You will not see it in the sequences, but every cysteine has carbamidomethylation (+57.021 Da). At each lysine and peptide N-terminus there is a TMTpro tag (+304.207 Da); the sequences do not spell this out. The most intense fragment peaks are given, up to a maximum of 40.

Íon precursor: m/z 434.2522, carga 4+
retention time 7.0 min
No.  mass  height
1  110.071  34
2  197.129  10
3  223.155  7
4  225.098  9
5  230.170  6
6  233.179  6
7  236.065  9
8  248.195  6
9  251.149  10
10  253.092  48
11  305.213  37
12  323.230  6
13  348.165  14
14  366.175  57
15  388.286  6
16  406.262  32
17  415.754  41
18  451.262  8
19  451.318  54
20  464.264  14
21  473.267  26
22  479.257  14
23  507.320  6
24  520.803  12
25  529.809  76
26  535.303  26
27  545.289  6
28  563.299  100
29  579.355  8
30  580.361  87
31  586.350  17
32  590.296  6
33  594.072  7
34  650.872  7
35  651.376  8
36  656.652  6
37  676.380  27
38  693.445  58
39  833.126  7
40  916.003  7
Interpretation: EELLDHLEK (0.99)
Calculated mass: 1732.9856 Da
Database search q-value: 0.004
From protein: Tropomodulin-1 (TMOD1, P28289)
Taxon: Homo sapiens
Neutral mass: 1732.980 Da
Peak annotations:
Imm-H 110.071
internal HL-28 223.155
internal DH-28 225.098
internal HL 251.149
internal DH 253.092
tag ion 305.213
internal LDH 366.175
a1 406.262
y4(2+) 415.754
y1 451.318
y5-18(2+) 464.264
y5(2+) 473.267
internal LLDH 479.257
y6-18(2+) 520.803
y6(2+) 529.809
a2 535.303
b2-18 545.289
b2 563.299
y2 580.361
y7(2+) 586.350
y8(2+) 650.872
y8(2+) isotope 651.376
b3 676.380
y3 693.445

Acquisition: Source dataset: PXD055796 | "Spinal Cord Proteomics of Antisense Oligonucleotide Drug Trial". Sample origin: Homo sapiens. Sample conditions: run type: fraction series; material: spinal cord tissue; extract: high-pH reversed-phase peptide fraction; fraction: 62. Protease used: trypsin. Instrument and fragmentation method: Orbitrap Astral, HCD.